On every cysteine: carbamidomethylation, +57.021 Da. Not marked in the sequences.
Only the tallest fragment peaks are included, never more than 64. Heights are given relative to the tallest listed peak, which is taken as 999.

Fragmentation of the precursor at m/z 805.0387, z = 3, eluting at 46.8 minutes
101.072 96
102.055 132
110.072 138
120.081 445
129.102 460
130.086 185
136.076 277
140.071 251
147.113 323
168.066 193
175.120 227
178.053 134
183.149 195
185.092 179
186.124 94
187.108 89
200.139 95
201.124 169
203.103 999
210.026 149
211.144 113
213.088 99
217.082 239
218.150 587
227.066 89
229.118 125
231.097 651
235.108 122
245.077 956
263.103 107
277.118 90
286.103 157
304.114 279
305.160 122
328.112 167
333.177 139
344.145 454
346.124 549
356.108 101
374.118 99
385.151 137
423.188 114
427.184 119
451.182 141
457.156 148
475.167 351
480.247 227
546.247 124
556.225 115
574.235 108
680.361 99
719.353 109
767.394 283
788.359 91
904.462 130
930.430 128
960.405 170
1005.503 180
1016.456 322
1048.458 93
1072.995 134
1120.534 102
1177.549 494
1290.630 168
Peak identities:
y1	147.11
y2	218.15
y3	333.18
y4	480.25
y6	680.36
y7	767.39
y8	904.46
y9	1005.50
y10	1120.53
y11	1177.55
y12	1290.63
y13 2+	719.35
b2	231.10
b3	346.12
b4	475.17
b5	574.24
y1-H2O	129.10
y1-NH3	130.09
y2-H2O	200.14
y2-NH3	201.12
b2-H2O	213.09
b3-H2O	328.11
b4-H2O	457.16
b5-H2O	556.23
a2	203.10
internal-VS	187.11
internal-TD	217.08
internal-ED-H2O	227.07
internal-EV	229.12
internal-DF-CO	235.11
internal-ED	245.08
internal-DF	263.10
internal-STD-H2O	286.10
internal-STD	304.11
internal-DEV	344.15
internal-EDE-H2O	356.11
internal-EDE	374.12
internal-STDF	451.18
E immonium	102.06
H immonium	110.07
F immonium	120.08
Shortlist:
1. TEDEVVSTDFLGDTHSSIFDAK | secure
Monoisotopic mass: 2412.0969 Da
Error: -1.1 ppm
Share of listed intensity explained: 75%
Bond coverage: 16 of 21
Species: Homo sapiens

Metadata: Sampled organism(s): Homo sapiens. Sample conditions: material: ejaculated spermatozoa. The fragments were produced by HCD.